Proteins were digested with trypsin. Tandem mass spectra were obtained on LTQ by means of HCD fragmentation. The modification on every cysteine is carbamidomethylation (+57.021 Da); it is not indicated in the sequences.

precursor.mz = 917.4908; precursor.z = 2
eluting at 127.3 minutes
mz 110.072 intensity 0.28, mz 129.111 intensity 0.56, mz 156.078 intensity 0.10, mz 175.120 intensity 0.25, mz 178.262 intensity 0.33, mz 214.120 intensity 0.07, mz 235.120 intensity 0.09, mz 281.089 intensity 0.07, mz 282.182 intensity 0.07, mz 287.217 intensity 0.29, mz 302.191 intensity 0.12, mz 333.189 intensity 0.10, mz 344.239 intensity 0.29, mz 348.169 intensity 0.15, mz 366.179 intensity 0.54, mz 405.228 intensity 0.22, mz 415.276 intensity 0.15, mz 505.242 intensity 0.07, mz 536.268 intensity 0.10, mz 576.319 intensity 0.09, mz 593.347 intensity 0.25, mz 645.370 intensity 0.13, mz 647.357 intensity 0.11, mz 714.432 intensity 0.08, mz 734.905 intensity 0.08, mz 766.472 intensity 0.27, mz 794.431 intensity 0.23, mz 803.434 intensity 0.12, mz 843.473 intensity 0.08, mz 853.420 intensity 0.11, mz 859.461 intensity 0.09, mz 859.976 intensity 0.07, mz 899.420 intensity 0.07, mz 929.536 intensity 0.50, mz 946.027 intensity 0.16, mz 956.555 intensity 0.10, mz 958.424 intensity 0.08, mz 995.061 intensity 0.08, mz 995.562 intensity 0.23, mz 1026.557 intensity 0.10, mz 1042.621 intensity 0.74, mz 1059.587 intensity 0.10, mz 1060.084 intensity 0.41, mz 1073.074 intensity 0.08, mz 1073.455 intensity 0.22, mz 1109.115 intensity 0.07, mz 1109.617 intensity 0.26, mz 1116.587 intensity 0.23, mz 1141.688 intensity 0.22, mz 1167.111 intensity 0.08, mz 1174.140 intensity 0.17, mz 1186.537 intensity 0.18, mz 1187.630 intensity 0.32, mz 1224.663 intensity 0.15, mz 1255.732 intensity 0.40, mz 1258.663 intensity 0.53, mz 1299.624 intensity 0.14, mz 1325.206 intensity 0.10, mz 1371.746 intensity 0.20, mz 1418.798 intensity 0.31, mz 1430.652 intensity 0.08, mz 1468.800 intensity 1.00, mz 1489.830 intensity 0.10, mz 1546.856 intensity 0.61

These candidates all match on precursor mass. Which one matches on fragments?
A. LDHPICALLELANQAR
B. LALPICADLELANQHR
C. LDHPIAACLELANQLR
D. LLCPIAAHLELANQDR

(C)

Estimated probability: 99%
Assignments:
| m/z | ion |
|---|---|
| 1468.800 | y13 |
| 366.179 | b3 |
| 1258.663 | y11 |
| 1187.630 | y10 |
| 110.072 | H immonium |
| 175.120 | y1 |
| 1116.587 | y9 |
| 794.431 | y14-H2O++ |
| 1371.746 | y12 |
| 348.169 | b3-H2O |
| 803.434 | y14++ |
| 647.357 | b6 |
| 956.555 | y8 |
| 576.319 | b5 |
| 734.905 | y13++ |
| 714.432 | y6 |
| 843.473 | y7 |
| 282.182 | int(PIA) |